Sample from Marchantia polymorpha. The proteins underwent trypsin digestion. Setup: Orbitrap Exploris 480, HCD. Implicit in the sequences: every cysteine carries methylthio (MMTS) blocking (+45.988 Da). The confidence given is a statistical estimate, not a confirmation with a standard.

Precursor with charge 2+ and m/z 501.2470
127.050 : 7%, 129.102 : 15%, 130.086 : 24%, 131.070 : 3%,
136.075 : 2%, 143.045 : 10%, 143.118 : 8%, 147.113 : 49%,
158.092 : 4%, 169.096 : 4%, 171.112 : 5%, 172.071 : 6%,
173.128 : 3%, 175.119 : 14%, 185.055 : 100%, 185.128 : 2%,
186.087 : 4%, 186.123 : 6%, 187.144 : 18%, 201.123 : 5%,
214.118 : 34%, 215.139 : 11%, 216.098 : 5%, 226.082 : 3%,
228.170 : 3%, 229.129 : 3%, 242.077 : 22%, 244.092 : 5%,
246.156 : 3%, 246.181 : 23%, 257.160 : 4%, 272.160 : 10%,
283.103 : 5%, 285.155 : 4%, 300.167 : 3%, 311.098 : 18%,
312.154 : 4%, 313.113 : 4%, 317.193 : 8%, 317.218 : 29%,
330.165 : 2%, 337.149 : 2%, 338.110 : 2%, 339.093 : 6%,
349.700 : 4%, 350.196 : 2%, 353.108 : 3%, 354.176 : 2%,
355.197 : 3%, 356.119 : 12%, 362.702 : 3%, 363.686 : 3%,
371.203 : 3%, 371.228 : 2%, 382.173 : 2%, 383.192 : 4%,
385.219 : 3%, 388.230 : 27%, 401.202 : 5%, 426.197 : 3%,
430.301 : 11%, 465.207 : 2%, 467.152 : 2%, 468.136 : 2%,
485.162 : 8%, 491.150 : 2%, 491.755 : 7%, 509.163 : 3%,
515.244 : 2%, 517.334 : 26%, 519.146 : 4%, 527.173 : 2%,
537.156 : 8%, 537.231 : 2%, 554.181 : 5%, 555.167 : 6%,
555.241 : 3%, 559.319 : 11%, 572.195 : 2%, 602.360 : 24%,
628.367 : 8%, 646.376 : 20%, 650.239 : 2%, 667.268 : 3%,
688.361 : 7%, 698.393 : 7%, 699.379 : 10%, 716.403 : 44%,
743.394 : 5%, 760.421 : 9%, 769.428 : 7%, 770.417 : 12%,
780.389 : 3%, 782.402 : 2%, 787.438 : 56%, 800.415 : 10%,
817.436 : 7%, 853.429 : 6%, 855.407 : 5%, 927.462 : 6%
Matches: {"SN[Ammonia-loss]GNESIAVK": 0.75, "none of these": 0.25}
Assigned peaks: 147.11 y1 +K, 246.18 y2 +V, 317.22 y3 +A, 430.30 y4 +I, 517.33 y5 +S, 646.38 y6 +E, 760.42 y7 +N, 817.44 y8 +G, 185.06 b2 +SN[Ammonia-loss], 242.08 b3 +G, 356.12 b4 +N, 485.16 b5 +E, 572.20 b6 +S, 129.10 y1-H2O, 130.09 y1-NH3, 228.17 y2-H2O, 628.37 y6-H2O, 743.39 y7-NH3, 800.42 y8-NH3, 338.11 b4-H2O, 339.09 b4-NH3, 467.15 b5-H2O, 468.14 b5-NH3, 554.18 b6-H2O, 555.17 b6-NH3, 667.27 b7-H2O, 143.12 int. AV-CO, 171.11 int. AV, 172.07 int. GN, 173.13 int. SI-CO, 185.13 int. IA, 201.12 int. SI, 216.10 int. NE-CO, 226.08 int. NE-H2O, 244.09 int. NE, 272.16 int. SIA, 312.15 int. ESI-H2O, 330.17 int. ESI, 371.23 int. SIAV, 401.20 int. ESIA